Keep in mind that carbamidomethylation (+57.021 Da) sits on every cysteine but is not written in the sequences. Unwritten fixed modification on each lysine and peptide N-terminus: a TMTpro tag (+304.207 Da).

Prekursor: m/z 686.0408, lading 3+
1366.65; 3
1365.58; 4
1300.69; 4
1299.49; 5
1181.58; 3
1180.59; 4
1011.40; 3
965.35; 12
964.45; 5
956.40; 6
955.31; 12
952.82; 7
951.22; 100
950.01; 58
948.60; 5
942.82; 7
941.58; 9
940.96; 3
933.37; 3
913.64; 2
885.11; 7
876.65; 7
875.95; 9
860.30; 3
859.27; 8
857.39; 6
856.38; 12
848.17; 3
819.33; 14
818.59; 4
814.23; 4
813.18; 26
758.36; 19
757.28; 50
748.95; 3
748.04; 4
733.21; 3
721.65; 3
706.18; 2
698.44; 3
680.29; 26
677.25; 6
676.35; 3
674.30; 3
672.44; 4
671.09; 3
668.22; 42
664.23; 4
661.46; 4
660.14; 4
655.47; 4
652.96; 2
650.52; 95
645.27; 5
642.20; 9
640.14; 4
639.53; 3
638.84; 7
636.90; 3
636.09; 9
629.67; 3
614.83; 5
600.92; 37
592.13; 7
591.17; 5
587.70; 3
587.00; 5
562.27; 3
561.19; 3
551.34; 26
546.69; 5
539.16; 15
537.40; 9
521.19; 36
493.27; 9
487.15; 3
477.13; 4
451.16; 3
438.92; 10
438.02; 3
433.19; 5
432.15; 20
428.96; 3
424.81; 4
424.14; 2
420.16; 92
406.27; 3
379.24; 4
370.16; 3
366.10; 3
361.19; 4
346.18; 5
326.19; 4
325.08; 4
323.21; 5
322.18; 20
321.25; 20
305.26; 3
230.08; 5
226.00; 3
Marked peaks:
- b(1), 420.16
- y(4), 432.15
- y(4) isotope, 433.19
- b(5)^2+, 438.92
- b(7)^2+, 551.34
- y(5), 561.19
- b(8)^2+, 600.92
- y(6)-18, 642.20
- b(9)^2+, 650.52
- parent-18^3+, 680.29
- y(7), 757.28
- y(7) isotope, 758.36
- b(12)^2+, 813.18
- y(15)^2+, 819.33
- y(8), 856.38
- y(8) isotope, 857.39
- b(5)-17, 859.27
- b(5)-17 isotope, 860.30
- b(14)-18^2+, 875.95
- b(15)^2+, 941.58
- y(9) or b(6)-18, 955.31
- y(11), 1180.59
- y(11) isotope, 1181.58
- b(9), 1299.49
- b(9) isotope, 1300.69
- y(13), 1365.58
- y(13) isotope, 1366.65
Ranked matches:
#1 DRDGQPQVVPVEGSLR, secure, 99%
Molecular formula: C81[13C]7H147N25[15N]2O29 | Theoretical neutral mass: 2055.1034 Da | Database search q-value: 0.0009 | From protein: Tenascin-X (TNXB, P22105) | Measured neutral mass: 2055.101 Da | Residues whose order the peaks leave open: R2-D3, G4-Q5, P6-Q7, P10-V11, G13-L15

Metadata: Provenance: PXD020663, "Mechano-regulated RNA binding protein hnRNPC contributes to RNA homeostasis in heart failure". Biological source: Homo sapiens. The sample was digested using trypsin. Spectra from Orbitrap Fusion Lumos, fragmentation method CID. Fragment tolerance: 0.5 m/z.